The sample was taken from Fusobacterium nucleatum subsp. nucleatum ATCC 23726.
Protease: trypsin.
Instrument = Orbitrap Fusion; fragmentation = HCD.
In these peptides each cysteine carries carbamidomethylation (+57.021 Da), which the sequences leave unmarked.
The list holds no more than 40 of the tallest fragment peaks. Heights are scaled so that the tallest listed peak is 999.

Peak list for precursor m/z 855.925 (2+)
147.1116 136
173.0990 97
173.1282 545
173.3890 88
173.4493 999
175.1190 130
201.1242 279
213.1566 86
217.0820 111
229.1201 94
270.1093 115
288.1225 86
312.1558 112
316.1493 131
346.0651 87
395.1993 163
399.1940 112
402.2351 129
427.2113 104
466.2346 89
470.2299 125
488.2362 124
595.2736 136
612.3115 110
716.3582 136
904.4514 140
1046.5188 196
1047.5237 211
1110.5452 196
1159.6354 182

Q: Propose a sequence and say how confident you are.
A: SIDTALSDSLIEATM(+15.99)K (99%)

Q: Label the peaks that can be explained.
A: 147.1116 is y1, 173.1282 is a2, 201.1242 is b2, 217.0820 is int(DT), 229.1201 is int(ID), 316.1493 is b3, 395.1993 is y3, 399.1940 is b4-H2O, 402.2351 is y4-CH4SO, 466.2346 is y4, 470.2299 is b5-H2O, 488.2362 is b5, 595.2736 is y5, 612.3115 is y11^2+, 1110.5452 is y10

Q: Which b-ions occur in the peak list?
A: b2, b3 and b5.

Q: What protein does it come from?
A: Alcohol dehydrogenase, iron-dependent (bdhA, D5RDA9), residues 212 to 227.